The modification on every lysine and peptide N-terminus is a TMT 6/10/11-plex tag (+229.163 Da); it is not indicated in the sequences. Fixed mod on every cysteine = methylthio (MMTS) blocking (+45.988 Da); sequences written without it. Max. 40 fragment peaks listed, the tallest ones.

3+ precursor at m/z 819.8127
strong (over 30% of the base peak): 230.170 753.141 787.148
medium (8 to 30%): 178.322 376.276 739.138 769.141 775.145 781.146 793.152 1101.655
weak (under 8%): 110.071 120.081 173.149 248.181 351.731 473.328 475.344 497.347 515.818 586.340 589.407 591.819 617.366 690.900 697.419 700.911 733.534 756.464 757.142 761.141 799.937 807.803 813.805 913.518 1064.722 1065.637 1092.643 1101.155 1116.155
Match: RIES[+79.9663]LNEEIAFLKK
How sure: 0.90
Mods: phosphorylation on S4; Mass error: +6.1 ppm; Share of listed intensity explained: 44%; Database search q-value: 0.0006; Protein: Desmin (Des, P31001); Species: Mus musculus; Neutral mass: 2456.416 Da
Fragment matches:
- imm F, 120.081
- cleaved tag, 230.170
- y1, 376.276
- y4^2+, 497.347
- y6^2+, 589.407
- b8-H3PO4^2+, 591.819
- b4-H3PO4, 697.419
- y2, 733.534
- prec-H3PO4^3+, 787.148
- prec-H2O^3+, 813.805
- y5, 1064.722

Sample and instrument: Material from Mus musculus was analysed. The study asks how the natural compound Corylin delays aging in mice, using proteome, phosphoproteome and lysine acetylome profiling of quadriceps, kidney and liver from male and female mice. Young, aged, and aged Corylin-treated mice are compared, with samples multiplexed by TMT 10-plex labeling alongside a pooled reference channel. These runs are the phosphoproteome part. Conditions of this sample: strain: C57BL/6J; material: quadriceps muscle; extract: TiO2 phosphopeptide enrichment (acetyl-lysine flow-through); sex: male; mixed groups: young, aged, aged + Corylin, pooled reference. The peptides result from digestion with trypsin. The spectra were recorded on Orbitrap Fusion Lumos.